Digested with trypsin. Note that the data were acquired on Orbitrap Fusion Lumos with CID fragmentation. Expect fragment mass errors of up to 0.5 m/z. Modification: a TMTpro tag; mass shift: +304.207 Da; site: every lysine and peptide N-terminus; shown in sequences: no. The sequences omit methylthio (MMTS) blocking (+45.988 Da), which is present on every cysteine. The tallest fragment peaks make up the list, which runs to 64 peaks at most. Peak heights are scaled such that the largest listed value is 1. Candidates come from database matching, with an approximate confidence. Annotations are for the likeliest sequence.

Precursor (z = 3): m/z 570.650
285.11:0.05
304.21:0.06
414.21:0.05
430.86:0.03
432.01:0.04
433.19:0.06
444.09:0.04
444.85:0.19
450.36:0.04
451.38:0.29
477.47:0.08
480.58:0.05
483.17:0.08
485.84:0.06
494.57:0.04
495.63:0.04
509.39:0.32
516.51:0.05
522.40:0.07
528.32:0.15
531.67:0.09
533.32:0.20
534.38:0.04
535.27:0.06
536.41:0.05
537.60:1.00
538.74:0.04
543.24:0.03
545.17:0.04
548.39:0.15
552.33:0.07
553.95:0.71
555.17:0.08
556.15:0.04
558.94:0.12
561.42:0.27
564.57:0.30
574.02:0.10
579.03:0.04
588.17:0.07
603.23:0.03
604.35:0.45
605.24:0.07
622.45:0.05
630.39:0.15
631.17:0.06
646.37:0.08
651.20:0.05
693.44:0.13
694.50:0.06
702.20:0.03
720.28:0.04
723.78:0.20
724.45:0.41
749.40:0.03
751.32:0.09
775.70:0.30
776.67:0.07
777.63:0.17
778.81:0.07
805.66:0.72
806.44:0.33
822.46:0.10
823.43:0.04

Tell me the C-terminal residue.
K, lysine.

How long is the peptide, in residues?
The peptide is 9 residues long.

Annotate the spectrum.
y1 451.38
y3 693.44
y4 822.46
y6^2 553.95
b3 604.35
b4 751.32
b5^2 444.85
b6^2 509.39
b7^2 574.02
b8^2 630.39
b3 13C 605.24
y3 13C 694.50
y4 13C 823.43

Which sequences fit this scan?
SPDFHEEIK - almost certain

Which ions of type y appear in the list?
y1, y3, y4 and y6.

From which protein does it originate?
Dedicator of cytokinesis protein 7 (DOCK7, Q96N67), residues 625 to 633.

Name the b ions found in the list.
b3, b4, b5, b6, b7 and b8.